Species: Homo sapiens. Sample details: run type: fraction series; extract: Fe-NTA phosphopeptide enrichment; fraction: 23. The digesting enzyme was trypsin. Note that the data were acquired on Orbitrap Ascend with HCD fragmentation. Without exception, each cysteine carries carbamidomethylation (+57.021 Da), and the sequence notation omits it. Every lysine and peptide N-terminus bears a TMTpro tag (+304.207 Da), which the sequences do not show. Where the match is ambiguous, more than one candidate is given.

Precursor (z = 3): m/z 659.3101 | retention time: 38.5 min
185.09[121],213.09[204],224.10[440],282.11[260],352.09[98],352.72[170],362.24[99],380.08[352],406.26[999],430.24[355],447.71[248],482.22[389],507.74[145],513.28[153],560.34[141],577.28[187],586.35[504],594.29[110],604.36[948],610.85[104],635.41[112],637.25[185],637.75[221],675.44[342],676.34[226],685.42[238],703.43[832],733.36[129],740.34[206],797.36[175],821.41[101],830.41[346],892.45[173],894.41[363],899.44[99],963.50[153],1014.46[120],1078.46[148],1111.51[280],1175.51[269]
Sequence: TPTVPDS(+79.97)PGYM(+15.99)GPTR
Confidence: high
Mods: phosphorylation on S7 and oxidation on M11; Elemental formula: C76[13C]7H132N19[15N]2O30PS; Share of listed intensity explained: 76%; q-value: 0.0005; From protein: Protein MTSS 2 (MTSS2, Q765P7); Neutral mass: 1974.908 Da
Matched peaks: 430.24 y4; 577.28 y5; 740.34 y6; 797.36 y7; 894.41 y8; 447.71 y8++; 637.25 y11++; 406.26 b1; 604.36 b3; 703.43 b4; 513.28 y5-CH4SO; 676.34 y6-CH4SO; 733.36 y7-CH4SO; 830.41 y8-CH4SO; 482.22 y9-H3PO4++; 1078.46 y10-H3PO4; 1175.51 y11-H3PO4; 586.35 b3-H2O; 685.42 b4-H2O; 675.44 a4; 185.09 int PD-CO; 213.09 int PD; 380.08 int PDS(+79.97); 637.75 y11++ iso1